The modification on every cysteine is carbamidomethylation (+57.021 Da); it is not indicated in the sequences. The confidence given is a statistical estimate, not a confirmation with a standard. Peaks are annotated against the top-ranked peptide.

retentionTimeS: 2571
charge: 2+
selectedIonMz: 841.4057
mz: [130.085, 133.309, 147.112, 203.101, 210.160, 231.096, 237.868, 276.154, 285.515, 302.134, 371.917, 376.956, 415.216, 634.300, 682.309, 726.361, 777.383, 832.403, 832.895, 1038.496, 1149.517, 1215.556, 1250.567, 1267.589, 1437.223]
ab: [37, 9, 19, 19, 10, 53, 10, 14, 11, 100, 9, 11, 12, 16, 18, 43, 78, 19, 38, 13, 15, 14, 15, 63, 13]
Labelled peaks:
m/z 147.112: y1
m/z 276.154: y2
m/z 682.309: y5
m/z 1038.496: y8
m/z 1267.589: y10
m/z 634.300: y10²⁺
m/z 726.361: y12²⁺
m/z 231.096: b2
m/z 302.134: b3
m/z 415.216: b4
m/z 130.085: y1-NH3
m/z 1149.517: y9-NH3
m/z 1250.567: y10-NH3
m/z 203.101: a2
m/z 832.403: precursor-H2O²⁺
m/z 832.895: precursor-NH3²⁺
Top candidate: TEALTQNNKYNEEK 0.99
PTMs: none
Chemical formula: C70H112N20O28
Calculated monoisotopic mass: 1680.7955 Da
Precursor error: +0.8 ppm
Backbone bonds with an ion: 7 of 13
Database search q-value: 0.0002
Organism: Escherichia coli
Precursor neutral mass: 1680.797 Da
Stretches of unproven order: T1-E2, T5-Q6, N7-K9, Y10-E12

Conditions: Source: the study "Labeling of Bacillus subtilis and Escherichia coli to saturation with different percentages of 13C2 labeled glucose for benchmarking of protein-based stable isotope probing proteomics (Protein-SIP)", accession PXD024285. The study's record names Escherichia coli and Bacillus subtilis subsp. subtilis 6051-HGW. Recorded for this sample: strain: K12; material: cells; medium: M9 minimal medium with glucose; treatment: glucose-2-13C labeling; dose: 0% 13C2 glucose (natural abundance). Peptides were produced with trypsin as the protease. Recorded with HCD fragmentation (instrument: Q Exactive Plus).